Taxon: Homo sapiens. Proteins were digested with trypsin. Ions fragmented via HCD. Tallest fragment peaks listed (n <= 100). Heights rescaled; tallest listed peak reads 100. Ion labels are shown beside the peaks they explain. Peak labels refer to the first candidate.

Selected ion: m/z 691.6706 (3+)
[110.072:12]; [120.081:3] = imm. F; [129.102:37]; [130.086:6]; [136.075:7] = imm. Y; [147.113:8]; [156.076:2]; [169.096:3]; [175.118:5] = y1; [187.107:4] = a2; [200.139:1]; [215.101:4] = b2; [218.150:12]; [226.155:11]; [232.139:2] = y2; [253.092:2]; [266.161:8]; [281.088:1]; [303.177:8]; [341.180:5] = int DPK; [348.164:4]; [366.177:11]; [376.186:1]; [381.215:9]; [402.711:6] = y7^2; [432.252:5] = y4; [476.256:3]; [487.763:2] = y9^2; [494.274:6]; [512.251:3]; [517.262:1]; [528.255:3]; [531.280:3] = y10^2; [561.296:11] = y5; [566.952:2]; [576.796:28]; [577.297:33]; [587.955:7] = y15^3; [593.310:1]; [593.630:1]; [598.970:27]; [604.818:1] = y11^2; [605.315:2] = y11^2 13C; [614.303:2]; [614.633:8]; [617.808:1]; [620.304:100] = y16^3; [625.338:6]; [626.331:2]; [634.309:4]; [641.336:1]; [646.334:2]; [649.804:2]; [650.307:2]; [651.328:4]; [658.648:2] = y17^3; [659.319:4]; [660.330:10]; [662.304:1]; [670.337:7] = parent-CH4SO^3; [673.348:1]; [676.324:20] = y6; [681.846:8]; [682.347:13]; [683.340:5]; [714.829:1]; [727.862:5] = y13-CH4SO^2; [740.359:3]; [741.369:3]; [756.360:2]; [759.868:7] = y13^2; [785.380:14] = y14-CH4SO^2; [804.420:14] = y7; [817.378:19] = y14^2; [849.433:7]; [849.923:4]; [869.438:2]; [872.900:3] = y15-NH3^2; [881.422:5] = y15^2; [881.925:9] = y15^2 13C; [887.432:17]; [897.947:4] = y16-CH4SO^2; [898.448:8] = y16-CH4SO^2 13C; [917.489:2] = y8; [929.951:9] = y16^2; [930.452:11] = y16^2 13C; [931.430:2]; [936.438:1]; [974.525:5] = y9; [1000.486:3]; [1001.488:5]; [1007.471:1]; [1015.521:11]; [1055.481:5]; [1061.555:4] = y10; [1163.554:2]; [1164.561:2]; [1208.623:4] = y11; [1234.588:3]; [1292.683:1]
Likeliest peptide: VDPKDYM[+15.9949]FSGLKDETVGR (99%)
Modifications: oxidation on M7 | Calculated monoisotopic mass: 2071.9885 Da | Mass error: +0.7 ppm | Explained intensity: 44% | Source protein: Protein XRP2 (RP2, O75695) | Protein positions: 35-52 | Observed mass: 2071.990 Da